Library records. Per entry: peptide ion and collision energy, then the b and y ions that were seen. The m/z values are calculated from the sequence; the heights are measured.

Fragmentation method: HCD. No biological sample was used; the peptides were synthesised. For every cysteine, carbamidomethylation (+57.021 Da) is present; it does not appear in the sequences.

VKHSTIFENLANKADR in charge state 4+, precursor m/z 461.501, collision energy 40
• [175.119] 0.977 <y_1>
• [181.095] 0.010 <y_3^2>
• [228.171] 0.087 <b_2>
• [245.143] 0.049 <y_4^2>
• [277.158] 0.055 <b_5^2>
• [290.146] 0.201 <y_2>
• [302.164] 0.062 <y_5^2>
• [333.700] 0.028 <b_6^2>
• [337.683] 0.187 <y_6^2>
• [361.183] 0.749 <y_3>
• [365.230] 0.105 <b_3>
• [394.225] 0.188 <y_7^2>
• [451.246] 0.168 <y_8^2>
• [452.262] 0.048 <b_4>
• [471.756] 0.032 <b_8^2>
• [489.278] 0.395 <y_4>
• [515.767] 0.150 <y_9^2>
• [528.777] 0.039 <b_9^2>
• [553.309] 0.104 <b_5>
• [585.319] 0.018 <b_10^2>
• [589.302] 0.121 <y_10^2>
• [603.321] 0.758 <y_5>
• [645.844] 0.009 <y_11^2>
• [666.393] 0.063 <b_6>
• [674.358] 1.000 <y_6>
• [696.367] 0.012 <y_12^2>
• [777.425] 0.011 <b_14^2>
• [787.442] 0.216 <y_7>
• [813.462] 0.015 <b_7>
• [901.485] 0.280 <y_8>
• [942.504] 0.019 <b_8>
• [1030.528] 0.083 <y_9>
• [1056.547] 0.019 <b_9>
• [1177.596] 0.033 <y_10>

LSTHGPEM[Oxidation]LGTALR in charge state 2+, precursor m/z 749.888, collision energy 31
• [175.119] 0.212 <y_1>
• [201.123] 0.030 <b_2>
• [288.203] 0.038 <y_2>
• [359.240] 0.072 <y_3>
• [439.230] 0.343 <b_4>
• [460.288] 0.025 <y_4>
• [496.251] 0.342 <b_5>
• [517.309] 0.114 <y_5>
• [530.776] 0.042 <y_10^2>
• [599.306] 0.918 <y_11^2>
• [630.393] 0.089 <y_6>
• [649.830] 0.443 <y_12^2>
• [693.346] 0.271 <y_13^2>
• [722.347] 0.043 <b_7>
• [777.429] 0.041 <y_7>
• [1003.524] 0.508 <y_9>
• [1060.546] 1.000 <y_10>
• [1197.604] 0.030 <y_11>
• [1211.573] 0.027 <b_12>

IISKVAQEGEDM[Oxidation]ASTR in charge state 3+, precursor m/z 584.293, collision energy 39
• [175.119] 0.570 <y_1>
• [227.175] 0.333 <b_2>
• [276.167] 0.212 <y_2>
• [291.139] 0.024 <y_5^2>
• [314.207] 0.039 <b_3>
• [363.199] 0.522 <y_3>
• [434.236] 1.000 <y_4>
• [442.302] 0.042 <b_4>
• [541.371] 0.119 <b_5>
• [581.271] 0.378 <y_5>
• [612.408] 0.076 <b_6>
• [696.298] 0.396 <y_6>
• [719.336] 0.062 <y_13^2>
• [740.466] 0.053 <b_7>
• [762.852] 0.091 <y_14^2>
• [825.341] 0.085 <y_7>
• [882.362] 0.378 <y_8>
• [1011.405] 0.226 <y_9>
• [1139.463] 0.091 <y_10>
• [1170.600] 0.024 <b_11>
• [1210.500] 0.297 <y_11>
• [1309.569] 0.098 <y_12>